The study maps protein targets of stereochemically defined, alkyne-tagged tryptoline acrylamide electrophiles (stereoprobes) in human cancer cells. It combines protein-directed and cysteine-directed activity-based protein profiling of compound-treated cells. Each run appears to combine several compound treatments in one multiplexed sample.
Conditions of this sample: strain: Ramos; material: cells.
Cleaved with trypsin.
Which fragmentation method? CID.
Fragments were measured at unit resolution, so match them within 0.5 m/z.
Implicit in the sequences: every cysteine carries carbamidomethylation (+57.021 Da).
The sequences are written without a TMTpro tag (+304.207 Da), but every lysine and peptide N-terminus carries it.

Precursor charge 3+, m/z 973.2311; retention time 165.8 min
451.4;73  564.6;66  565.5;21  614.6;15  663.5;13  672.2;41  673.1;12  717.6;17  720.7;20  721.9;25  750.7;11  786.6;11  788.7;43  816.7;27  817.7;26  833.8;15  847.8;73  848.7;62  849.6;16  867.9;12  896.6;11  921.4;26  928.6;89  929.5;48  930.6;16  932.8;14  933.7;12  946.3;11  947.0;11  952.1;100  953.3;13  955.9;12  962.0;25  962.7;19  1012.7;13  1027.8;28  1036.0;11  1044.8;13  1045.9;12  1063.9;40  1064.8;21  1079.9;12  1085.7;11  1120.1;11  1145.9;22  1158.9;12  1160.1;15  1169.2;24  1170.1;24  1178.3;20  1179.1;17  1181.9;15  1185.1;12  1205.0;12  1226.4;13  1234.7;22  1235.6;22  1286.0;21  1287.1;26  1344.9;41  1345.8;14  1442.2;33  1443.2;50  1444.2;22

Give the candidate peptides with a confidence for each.
GELLVLDLQGVGENLTDPSVIK
How sure: confident

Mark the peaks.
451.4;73 [y1]  564.6;66 [y2]  565.5;21 [y2+i]  614.6;15 [unassigned]  663.5;13 [y3]  672.2;41 [b10^2]  673.1;12 [unassigned]  717.6;17 [b4]  720.7;20 [unassigned]  721.9;25 [b11^2]  750.7;11 [y4]  786.6;11 [unassigned]  788.7;43 [y12^2]  816.7;27 [b5]  817.7;26 [unassigned]  833.8;15 [unassigned]  847.8;73 [y5]  848.7;62 [unassigned]  849.6;16 [unassigned]  867.9;12 [unassigned]  896.6;11 [unassigned]  921.4;26 [unassigned]  928.6;89 [unassigned]  929.5;48 [unassigned]  930.6;16 [unassigned]  932.8;14 [unassigned]  933.7;12 [unassigned]  946.3;11 [unassigned]  947.0;11 [unassigned]  952.1;100 [unassigned]  953.3;13 [unassigned]  955.9;12 [unassigned]  962.0;25 [unassigned]  962.7;19 [y6]  1012.7;13 [unassigned]  1027.8;28 [unassigned]  1036.0;11 [unassigned]  1044.8;13 [b7]  1045.9;12 [unassigned]  1063.9;40 [y7]  1064.8;21 [y7+i]  1079.9;12 [unassigned]  1085.7;11 [unassigned]  1120.1;11 [unassigned]  1145.9;22 [unassigned]  1158.9;12 [unassigned]  1160.1;15 [unassigned]  1169.2;24 [unassigned]  1170.1;24 [unassigned]  1178.3;20 [unassigned]  1179.1;17 [unassigned]  1181.9;15 [unassigned]  1185.1;12 [unassigned]  1205.0;12 [unassigned]  1226.4;13 [unassigned]  1234.7;22 [unassigned]  1235.6;22 [unassigned]  1286.0;21 [b9]  1287.1;26 [unassigned]  1344.9;41 [unassigned]  1345.8;14 [unassigned]  1442.2;33 [unassigned]  1443.2;50 [unassigned]  1444.2;22 [unassigned]

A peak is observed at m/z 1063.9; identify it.
The ion observed at m/z 1063.9 is y7. It represents the last 7 residues (TDPSVIK), charge 1+.